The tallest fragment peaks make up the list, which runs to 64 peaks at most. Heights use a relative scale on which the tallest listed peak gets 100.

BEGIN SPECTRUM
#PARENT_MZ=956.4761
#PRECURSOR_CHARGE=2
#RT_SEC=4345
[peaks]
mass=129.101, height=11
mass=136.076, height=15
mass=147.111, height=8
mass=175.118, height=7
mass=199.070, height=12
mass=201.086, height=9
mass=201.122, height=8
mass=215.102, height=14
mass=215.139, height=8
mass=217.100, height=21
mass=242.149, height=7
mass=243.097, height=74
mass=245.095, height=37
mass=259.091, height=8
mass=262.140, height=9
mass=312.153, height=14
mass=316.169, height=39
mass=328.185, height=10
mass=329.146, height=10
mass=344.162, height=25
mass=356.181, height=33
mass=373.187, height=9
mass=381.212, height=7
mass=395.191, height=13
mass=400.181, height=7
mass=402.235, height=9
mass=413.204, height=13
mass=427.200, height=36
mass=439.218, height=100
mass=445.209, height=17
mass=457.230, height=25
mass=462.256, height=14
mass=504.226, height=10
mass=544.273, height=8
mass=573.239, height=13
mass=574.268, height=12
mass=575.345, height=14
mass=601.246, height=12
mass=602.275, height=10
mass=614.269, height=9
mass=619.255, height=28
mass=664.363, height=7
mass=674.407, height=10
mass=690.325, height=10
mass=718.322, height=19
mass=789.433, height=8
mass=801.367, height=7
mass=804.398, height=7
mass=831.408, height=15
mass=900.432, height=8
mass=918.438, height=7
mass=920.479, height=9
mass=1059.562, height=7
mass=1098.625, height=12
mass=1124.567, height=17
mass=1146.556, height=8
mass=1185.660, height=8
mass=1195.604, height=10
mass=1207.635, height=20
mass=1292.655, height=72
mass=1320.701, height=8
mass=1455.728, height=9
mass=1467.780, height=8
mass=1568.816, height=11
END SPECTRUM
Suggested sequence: (+26)-TDITYPAGFMDVISIDK
ID confidence: 0.85
Other candidates: something unlisted 0.15
Source protein: Small ribosomal subunit protein eS4 (Rps4x, P62702)
Species: Mus musculus
Observed mass: 1910.938 Da
Fragment annotation: y1-H2O+ = 129.101; Imm-Y = 136.076; y1+ = 147.111; int IS = 201.122; a2+ = 215.102; int IT = 215.139; b2+ = 243.097; y2+ = 262.140; a3+ = 328.185; b3+ = 356.181; int PAGF = 373.187; b4-H2O+ = 439.218; b4+ = 457.230; y4+ = 462.256; int PAGFM = 504.226; y5+ = 575.345; int PAGFMD = 619.255; y6+ = 674.407; y7+ = 789.433; y8+ = 920.479; y10+ = 1124.567; y11+ = 1195.604; y12+ = 1292.655; y13+ = 1455.728

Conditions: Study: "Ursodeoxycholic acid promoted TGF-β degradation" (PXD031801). The biological material was derived from Mus musculus. enzyme=trypsin. MS/MS on Orbitrap Fusion Lumos, fragmentation by HCD.